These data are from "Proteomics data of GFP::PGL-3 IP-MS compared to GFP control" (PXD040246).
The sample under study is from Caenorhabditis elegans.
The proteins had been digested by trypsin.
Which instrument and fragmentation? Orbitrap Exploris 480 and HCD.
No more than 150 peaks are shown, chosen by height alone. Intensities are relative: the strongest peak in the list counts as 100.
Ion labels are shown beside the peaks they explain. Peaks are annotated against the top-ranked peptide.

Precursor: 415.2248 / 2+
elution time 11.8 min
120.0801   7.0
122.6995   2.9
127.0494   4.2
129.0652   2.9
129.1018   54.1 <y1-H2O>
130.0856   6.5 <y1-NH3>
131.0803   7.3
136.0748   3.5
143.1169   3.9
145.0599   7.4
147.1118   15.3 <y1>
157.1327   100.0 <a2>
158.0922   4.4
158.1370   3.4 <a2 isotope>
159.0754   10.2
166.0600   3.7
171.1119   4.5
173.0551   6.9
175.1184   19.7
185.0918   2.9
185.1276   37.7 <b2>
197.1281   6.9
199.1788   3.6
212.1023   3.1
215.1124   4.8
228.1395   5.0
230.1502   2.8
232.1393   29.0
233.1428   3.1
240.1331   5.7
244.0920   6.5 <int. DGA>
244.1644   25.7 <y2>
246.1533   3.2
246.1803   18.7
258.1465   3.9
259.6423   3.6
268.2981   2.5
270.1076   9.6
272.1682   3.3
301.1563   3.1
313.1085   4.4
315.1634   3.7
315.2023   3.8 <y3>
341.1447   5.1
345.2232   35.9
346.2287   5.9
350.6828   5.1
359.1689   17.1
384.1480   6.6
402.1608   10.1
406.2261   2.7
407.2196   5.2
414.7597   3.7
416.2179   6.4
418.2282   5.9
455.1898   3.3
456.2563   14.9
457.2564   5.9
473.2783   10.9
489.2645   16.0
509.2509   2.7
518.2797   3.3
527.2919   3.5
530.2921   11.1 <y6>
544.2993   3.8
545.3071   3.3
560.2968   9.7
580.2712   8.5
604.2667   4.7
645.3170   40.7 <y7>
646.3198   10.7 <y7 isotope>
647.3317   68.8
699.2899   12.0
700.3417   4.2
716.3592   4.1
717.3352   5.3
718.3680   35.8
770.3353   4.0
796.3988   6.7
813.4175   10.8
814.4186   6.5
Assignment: AIDGASAPK [very strong, 99%]
Modified residues: none | Molecular formula: C35H60N10O13 | Monoisotopic mass: 828.4341 Da | Source protein: DIOX_N domain-containing protein (lin-40, O61907)